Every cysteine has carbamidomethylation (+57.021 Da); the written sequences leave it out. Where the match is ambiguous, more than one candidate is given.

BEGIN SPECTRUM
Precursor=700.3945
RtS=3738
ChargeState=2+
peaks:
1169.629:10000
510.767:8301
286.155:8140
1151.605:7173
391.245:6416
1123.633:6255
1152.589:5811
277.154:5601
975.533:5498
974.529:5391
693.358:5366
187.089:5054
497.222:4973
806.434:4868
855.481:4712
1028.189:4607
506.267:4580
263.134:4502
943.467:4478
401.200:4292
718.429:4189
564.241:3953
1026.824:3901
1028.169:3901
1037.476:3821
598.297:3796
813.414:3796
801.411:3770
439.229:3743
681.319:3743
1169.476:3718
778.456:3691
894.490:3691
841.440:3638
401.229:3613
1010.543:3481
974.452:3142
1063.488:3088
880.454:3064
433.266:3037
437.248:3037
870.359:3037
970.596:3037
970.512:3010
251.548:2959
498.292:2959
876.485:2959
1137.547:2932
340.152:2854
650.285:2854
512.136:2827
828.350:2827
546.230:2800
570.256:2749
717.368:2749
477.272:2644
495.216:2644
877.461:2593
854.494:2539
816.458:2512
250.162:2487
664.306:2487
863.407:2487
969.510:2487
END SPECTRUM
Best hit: YIIVVEHDLSVL - 60%
Peak annotations:
1169.629  b10
1151.605  b10-H2O
1123.633  y10
277.154  b2
1010.543  y9
970.512  b8 iso1
854.494  b7
969.510  b8

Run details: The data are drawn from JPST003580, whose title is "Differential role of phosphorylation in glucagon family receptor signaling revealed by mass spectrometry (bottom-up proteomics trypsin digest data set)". The sample comes from Homo sapiens. The sample: strain: FreeStyle 293-F; material: cells; treatment: vehicle (DMSO); time: 10 min. Digestion of the proteins employed trypsin.